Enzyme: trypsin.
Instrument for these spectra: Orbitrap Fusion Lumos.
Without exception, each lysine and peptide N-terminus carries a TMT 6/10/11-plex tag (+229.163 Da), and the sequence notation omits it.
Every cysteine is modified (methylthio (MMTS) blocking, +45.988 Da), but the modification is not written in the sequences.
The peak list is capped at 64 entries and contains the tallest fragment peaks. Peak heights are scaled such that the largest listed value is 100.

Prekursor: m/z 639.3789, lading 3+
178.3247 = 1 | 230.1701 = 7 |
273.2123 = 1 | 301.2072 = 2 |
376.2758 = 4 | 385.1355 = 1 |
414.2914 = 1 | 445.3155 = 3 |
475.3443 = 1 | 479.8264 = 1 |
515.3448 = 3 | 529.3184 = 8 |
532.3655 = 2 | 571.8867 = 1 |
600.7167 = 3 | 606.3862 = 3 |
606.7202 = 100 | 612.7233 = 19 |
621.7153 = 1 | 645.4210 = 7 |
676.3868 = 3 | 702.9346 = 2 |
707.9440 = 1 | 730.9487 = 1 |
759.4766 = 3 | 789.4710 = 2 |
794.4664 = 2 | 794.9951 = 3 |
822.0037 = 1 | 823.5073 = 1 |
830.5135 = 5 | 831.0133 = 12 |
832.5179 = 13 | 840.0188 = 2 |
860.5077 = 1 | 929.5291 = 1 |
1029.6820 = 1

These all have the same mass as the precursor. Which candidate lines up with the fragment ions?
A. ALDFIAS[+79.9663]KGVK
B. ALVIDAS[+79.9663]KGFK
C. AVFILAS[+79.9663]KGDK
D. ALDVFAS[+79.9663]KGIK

Option A: ALDFIAS[+79.9663]KGVK. Matched b and y ions stand at 10 for A, 3 for B, 2 for C and 4 for D.

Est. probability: 0.99
Fragment matches:
| m/z | ion |
|---|---|
| 230.17 | cleaved tag |
| 273.21 | a1 |
| 301.21 | b1 |
| 376.28 | y1 |
| 414.29 | b2 |
| 445.32 | y4++ |
| 475.34 | y2 |
| 479.83 | y5-H3PO4++ |
| 529.32 | b3 |
| 532.37 | y3 |
| 571.89 | y7-H3PO4++ |
| 606.72 | precursor-H3PO4+++ |
| 645.42 | y8-H3PO4++ |
| 676.39 | b4 |
| 702.93 | y9-H3PO4++ |
| 759.48 | y10-H3PO4++ |
| 789.47 | b5 |
| 832.52 | a6 |
| 860.51 | b6 |
| 929.53 | b7-H3PO4 |
| 1029.68 | y6-H3PO4 |